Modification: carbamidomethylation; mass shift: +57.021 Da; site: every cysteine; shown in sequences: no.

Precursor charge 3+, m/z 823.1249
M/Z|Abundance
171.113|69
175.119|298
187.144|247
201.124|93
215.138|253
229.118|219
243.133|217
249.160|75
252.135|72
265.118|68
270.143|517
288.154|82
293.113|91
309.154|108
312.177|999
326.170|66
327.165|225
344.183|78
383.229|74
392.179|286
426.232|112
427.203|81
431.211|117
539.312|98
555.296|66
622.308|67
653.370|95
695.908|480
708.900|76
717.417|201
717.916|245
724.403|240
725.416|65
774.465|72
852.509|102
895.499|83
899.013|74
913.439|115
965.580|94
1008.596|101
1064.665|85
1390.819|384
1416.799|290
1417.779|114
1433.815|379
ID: unknown
Precursor neutral mass: 2466.353 Da

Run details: The specimen is from Dreissena polymorpha. The enzyme used for digestion was trypsin. The spectra were recorded on Q Exactive HF.